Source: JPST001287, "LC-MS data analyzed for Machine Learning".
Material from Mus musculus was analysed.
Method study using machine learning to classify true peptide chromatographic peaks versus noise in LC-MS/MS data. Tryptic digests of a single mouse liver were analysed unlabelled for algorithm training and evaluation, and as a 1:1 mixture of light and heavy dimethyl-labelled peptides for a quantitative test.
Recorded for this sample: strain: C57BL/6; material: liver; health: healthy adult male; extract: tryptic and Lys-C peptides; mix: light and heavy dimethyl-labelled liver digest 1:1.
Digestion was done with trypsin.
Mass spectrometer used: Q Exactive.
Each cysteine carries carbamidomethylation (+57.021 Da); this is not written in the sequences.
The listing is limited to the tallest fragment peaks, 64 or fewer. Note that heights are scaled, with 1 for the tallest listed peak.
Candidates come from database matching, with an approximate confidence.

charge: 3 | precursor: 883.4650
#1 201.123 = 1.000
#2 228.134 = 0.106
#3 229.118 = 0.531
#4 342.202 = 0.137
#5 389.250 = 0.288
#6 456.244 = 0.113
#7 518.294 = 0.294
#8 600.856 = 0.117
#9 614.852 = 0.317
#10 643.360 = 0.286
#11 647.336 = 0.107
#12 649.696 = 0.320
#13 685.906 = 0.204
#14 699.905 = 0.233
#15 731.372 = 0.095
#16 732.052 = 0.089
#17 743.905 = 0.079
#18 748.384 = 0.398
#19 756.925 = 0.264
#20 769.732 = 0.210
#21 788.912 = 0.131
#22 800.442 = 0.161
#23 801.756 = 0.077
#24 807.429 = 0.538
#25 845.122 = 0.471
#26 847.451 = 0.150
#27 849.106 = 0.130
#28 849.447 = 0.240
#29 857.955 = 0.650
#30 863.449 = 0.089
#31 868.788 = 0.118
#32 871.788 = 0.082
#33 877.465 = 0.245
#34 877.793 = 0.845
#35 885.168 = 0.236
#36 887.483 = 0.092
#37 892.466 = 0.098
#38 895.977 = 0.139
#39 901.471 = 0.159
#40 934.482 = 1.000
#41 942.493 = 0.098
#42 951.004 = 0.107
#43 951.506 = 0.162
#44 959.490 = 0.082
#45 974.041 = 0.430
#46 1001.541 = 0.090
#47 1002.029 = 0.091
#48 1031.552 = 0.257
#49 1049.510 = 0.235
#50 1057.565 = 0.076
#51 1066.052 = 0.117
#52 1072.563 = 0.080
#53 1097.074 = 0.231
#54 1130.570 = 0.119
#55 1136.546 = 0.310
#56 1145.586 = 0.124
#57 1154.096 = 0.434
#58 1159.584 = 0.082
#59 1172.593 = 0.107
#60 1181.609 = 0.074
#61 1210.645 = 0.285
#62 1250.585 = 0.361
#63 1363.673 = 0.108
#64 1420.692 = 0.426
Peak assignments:
a_2: 201.123
int. LN: 228.134
b_2: 229.118
b_3: 342.202
y_3: 389.250
b_4: 456.244
y_4: 518.294
b_10^2: 614.852
b_11^2: 643.360
y_5: 647.336
b_12^2: 699.905
y_6: 748.384
b_13^2: 756.925
y_20^3: 769.732
y_14^2: 788.912
b_14^2: 800.442
y_21^3: 807.429
y_22^3: 845.122
y_7: 847.451
b_15-NH3^2: 849.447
b_15^2: 857.955
precursor-H2O^3: 877.465
precursor-NH3^3: 877.793
b_16-H2O^2: 892.466
y_16^2: 895.977
b_16^2: 901.471
y_8: 934.482
b_17-NH3^2: 942.493
b_17^2: 951.004
b_17^2 13C: 951.506
b_8: 959.490
y_17^2: 974.041
y_18^2: 1031.552
y_9: 1049.510
b_19^2: 1066.052
b_9: 1072.563
y_19^2: 1097.074
b_20^2: 1130.570
y_10: 1136.546
y_20-NH3^2: 1145.586
y_20^2: 1154.096
b_21-NH3^2: 1172.593
y_21^2: 1210.645
y_11: 1250.585
y_12: 1363.673
y_13: 1420.692
Match: DILNMDK[Dimethyl]TLK[Dimethyl]GLNSDSVTEETLR
Certainty: 0.90
PTMs: dimethylation on K7 and dimethylation on K10; Elemental formula: C112H194N30O41S; Monoisotopic mass: 2647.3738 Da; Explained intensity: 86%; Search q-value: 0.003; Observed mass: 2647.373 Da